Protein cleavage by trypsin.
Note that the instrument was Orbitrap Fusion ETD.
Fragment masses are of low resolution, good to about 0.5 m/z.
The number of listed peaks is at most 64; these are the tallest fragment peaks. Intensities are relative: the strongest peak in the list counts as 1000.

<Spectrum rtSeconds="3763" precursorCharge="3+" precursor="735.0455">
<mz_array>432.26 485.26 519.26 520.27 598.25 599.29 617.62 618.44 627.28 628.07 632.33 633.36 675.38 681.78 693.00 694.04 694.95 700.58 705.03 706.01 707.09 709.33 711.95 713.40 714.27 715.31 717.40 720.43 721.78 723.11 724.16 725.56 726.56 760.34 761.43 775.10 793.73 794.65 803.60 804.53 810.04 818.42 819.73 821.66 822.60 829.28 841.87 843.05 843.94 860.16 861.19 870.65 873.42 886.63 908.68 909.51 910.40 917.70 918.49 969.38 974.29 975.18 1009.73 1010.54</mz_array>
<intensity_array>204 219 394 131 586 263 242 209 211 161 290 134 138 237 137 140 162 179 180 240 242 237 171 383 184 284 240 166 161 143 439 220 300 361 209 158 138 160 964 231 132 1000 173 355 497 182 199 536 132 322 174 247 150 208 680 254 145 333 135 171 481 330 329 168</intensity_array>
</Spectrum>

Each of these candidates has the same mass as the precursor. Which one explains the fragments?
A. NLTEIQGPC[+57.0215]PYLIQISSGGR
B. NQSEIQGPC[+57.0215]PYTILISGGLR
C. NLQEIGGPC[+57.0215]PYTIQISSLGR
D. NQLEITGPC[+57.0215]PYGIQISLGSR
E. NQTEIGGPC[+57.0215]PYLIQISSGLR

Answer C: NLQEIGGPC[+57.0215]PYTIQISSLGR. b and y ions that find a matching peak: 3 for A, 5 for B, 14 for C, 11 for D and 6 for E.

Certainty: 99%
Peak identities:
803.60,y15++
598.25,b5
843.05,b15++
519.26,y5
713.40,b13-H2O++
760.34,y7
860.16,y16++
632.33,y6
599.29,b5 13C
627.28,a6
761.43,y7 13C
886.63,b16++
432.26,y4
969.38,b9
775.10,y14++
873.42,y8
633.36,y6 13C
520.27,y5 13C